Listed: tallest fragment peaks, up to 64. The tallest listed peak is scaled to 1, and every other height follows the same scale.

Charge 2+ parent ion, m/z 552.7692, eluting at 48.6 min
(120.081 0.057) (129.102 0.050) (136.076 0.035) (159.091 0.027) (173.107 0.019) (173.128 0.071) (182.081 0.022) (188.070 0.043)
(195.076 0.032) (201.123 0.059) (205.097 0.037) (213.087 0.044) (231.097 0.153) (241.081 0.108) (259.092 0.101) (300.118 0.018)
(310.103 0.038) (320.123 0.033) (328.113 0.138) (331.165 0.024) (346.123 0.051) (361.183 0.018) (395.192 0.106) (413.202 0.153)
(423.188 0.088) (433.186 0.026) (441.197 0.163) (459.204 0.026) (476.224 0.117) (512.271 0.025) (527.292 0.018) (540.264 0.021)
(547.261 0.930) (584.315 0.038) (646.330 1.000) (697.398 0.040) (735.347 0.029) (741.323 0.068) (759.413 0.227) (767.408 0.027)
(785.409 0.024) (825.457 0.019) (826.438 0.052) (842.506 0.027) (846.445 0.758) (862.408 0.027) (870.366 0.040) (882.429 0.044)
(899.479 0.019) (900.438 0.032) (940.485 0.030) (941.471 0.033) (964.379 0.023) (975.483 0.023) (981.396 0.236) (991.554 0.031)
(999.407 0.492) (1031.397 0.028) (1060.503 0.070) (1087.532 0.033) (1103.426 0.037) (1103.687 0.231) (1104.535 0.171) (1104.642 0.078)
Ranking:
1. EESLVARDW [very high, 99%]
PTMs: none; Molecular formula: C48H73N13O17; Precursor error: -0.8 ppm; Precursor neutral mass: 1103.524 Da
Identified fragments: 205.097 -> y(1), 320.123 -> y(2), 476.224 -> y(3), 547.261 -> y(4), 646.330 -> y(5), 759.413 -> y(6), 846.445 -> y(7), 975.483 -> y(8), 259.092 -> b(2), 346.123 -> b(3), 459.204 -> b(4), 785.409 -> b(7), 900.438 -> b(8), 241.081 -> b(2)-H2O, 328.113 -> b(3)-H2O, 441.197 -> b(4)-H2O, 540.264 -> b(5)-H2O, 767.408 -> b(7)-H2O, 882.429 -> b(8)-H2O, 231.097 -> a(2), 1104.535 -> precursor, 173.128 -> internal SL-CO, 201.123 -> internal SL, 159.091 -> imm. W

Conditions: Organism of origin: Homo sapiens. No protease was used to prepare these peptides. MS/MS acquired on Orbitrap Fusion Lumos.